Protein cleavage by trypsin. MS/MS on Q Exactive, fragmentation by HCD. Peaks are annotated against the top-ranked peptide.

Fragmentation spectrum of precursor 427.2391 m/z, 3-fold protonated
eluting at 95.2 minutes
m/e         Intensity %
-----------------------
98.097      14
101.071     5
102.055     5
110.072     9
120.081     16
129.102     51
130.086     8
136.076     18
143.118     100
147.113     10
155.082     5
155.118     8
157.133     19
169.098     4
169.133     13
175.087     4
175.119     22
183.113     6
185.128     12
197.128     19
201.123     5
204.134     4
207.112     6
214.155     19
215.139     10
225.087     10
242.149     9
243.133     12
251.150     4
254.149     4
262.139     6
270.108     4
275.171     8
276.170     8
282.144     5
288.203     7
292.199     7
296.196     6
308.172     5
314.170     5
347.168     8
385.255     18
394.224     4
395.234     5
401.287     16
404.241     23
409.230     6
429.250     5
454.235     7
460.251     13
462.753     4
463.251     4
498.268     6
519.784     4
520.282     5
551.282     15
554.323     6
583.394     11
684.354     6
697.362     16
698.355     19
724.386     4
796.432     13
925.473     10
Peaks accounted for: 101.07 Imm-Q | 102.06 Imm-E | 110.07 Imm-H | 129.10 y1-H2O | 130.09 y1-NH3 | 143.12 a1 | 147.11 y1 | 214.16 a2 | 242.15 b2 | 262.14 y2 | 314.17 int ALE | 454.24 y8-H2O++ | 460.25 b8++ | 498.27 y4 | 519.78 y9++ | 520.28 y9++ 13C | 697.36 y6 | 796.43 y7 | 925.47 y8
Matches:
1. [+57.0215]-IALEVAQHVDK - 65%